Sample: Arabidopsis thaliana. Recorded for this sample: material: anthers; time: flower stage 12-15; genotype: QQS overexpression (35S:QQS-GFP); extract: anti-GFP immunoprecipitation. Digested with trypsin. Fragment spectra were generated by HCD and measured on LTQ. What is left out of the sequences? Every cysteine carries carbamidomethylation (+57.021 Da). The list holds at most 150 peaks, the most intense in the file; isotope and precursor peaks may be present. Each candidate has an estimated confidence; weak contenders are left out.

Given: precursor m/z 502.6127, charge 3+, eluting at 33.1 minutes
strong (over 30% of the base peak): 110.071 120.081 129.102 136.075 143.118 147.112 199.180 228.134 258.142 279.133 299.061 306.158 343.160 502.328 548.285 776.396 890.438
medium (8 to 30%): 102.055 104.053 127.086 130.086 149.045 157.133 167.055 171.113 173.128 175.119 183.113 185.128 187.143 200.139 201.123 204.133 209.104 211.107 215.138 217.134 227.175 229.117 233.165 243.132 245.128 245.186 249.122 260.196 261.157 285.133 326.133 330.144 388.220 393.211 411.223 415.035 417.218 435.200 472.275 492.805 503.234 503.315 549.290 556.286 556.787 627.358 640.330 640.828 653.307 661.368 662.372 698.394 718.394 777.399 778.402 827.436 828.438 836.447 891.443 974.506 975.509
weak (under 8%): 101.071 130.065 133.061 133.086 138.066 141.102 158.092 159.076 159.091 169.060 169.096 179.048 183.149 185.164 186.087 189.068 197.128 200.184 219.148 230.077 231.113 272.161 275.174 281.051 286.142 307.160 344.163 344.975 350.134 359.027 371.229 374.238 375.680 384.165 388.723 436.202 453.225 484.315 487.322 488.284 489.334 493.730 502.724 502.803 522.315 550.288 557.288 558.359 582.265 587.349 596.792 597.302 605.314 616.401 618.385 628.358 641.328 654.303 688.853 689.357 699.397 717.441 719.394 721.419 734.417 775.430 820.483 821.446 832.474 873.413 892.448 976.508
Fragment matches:
mz,ion
199.180,a2
110.071,Imm-H
120.081,Imm-F
974.506,y9
411.223,internal EAPI
556.286,y10++
175.119,y1
640.330,y12++
227.175,b2
827.436,y8
627.358,y6
698.394,y7
640.828,y12++ isotope
975.509,y9 isotope
556.787,y10++ isotope
417.218,y4
653.307,internal PAHFEA
828.438,y8 isotope
102.055,Imm-E
200.184,a2 isotope
453.225,internal PAHF
628.358,y6 isotope
582.265,internal PAHFE
557.288,y10++ 2nd isotope
641.328,y12++ 2nd isotope
976.508,y9 2nd isotope
158.092,y1-NH3
699.397,y7 isotope
Rank 1: IIPAHFEAPINAGR (prob. 0.99)
Elemental formula: C69H108N20O18 | Calculated monoisotopic mass: 1504.8150 Da | Precursor error: +0.8 ppm | Explained intensity: 25% | Backbone bonds with an ion: 8 of 13 | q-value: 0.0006 | Observed mass: 1504.816 Da | Order not fixed by the main ion series: P3-A4, P9-I10, N11-G13
Likely co-fragmented peptide: LNDILEMR (2+), giving b2 228.134, y2 306.158, b3 343.160, y3 435.200, y4 548.285, y5 661.368, y6 776.396, y7 890.438